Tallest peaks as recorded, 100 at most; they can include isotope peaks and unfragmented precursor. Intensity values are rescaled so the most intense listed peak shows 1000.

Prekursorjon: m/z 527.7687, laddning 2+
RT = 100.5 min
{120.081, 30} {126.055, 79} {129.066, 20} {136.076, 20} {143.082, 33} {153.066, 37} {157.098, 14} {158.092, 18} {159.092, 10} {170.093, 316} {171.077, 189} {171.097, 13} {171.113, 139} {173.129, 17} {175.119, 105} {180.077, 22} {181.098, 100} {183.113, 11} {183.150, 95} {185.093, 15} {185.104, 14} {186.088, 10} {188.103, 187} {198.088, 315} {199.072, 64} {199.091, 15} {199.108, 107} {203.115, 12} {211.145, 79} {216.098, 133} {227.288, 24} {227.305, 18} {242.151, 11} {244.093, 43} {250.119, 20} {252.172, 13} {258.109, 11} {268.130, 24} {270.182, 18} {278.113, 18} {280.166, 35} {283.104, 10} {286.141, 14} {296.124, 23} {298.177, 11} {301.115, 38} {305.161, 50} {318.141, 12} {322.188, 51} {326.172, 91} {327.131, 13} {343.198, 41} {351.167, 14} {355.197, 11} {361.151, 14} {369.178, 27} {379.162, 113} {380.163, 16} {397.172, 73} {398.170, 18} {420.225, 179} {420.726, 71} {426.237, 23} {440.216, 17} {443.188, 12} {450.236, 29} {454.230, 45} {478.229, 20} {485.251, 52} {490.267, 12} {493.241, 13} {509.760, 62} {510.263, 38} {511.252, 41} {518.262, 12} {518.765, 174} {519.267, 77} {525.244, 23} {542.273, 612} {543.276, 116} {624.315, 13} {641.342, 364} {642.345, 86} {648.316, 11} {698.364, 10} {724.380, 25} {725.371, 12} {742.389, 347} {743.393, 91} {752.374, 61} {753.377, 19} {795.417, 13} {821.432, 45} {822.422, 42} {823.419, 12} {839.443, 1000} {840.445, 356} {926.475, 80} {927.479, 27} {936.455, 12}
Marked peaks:
839.443 → y7
542.273 → y4
641.342 → y5
840.445 → y7+i
742.389 → y6
198.088 → b2-H2O
188.103 → a2
420.225 → y7(2+)
518.765 → parent-H2O(2+)
171.113 → int PT-CO
216.098 → b2
543.276 → y4+i
199.108 → int PT
175.119 → y1
181.098 → int PT-H2O
743.393 → y6+i
642.345 → y5+i
926.475 → y8
519.267 → parent-H2O(2+)+i
397.172 → b4-NH3
420.726 → y7(2+)+i
199.072 → b2-NH3
485.251 → y3
322.188 → y2
305.161 → y2-NH3
821.432 → y7-H2O
822.422 → y7-NH3
280.166 → int PTV-H2O
120.081 → imm. F
927.479 → y8+i
724.380 → y6-H2O
268.130 → int SPT-H2O
296.124 → b3-NH3
525.244 → y4-NH3
136.076 → imm. Y
158.092 → y1-NH3
199.091 → b2-H2O+i
185.093 → int SP
157.098 → int VG
286.141 → int SPT
624.315 → y5-NH3
823.419 → y7-NH3+i
518.262 → int PTVGY
298.177 → int PTV
355.197 → int PTVG
Interpretation: QSPTVGYFR - very strong
Elemental formula: C48H71N13O14 | Explained intensity: 73% | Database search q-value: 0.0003 | Cleavage: one end was not made by the enzyme

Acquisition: Sample species: Arabidopsis thaliana. Sample conditions: strain: Col-0; material: seedlings, 7-day-old; extract: streptavidin pull-down of biotinylated proteins, on-bead trypsin digest. Enzyme: trypsin. Acquisition: HCD on Orbitrap Exploris 480.